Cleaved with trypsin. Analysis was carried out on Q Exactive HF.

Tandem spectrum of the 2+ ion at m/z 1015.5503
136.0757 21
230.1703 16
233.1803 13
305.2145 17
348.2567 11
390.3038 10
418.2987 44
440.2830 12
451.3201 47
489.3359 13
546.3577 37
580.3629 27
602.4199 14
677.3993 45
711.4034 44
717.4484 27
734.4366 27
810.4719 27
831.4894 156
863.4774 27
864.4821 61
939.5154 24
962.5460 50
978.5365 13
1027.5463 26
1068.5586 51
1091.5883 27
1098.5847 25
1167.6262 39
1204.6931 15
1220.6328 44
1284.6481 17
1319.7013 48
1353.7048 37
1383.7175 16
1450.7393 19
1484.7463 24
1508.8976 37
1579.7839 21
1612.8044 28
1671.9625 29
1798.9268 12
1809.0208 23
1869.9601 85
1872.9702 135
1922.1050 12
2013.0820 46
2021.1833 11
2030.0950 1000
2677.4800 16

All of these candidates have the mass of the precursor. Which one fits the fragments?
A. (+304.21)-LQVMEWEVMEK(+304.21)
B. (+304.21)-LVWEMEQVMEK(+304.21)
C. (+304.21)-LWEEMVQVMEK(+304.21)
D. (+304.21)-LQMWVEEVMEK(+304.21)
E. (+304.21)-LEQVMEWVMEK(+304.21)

D

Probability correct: 99%
Fragment matches:
305.2145 intact tag
390.3038 a1
418.2987 b1
451.3201 y1
546.3577 b2
580.3629 y2
677.3993 b3
711.4034 y3
810.4719 y4
863.4774 b4
939.5154 y5
962.5460 b5
1068.5586 y6
1091.5883 b6
1167.6262 y7
1220.6328 b7
1319.7013 b8
1353.7048 y8
1450.7393 b9
1484.7463 y9
1579.7839 b10
1612.8044 y10
2030.0950 parent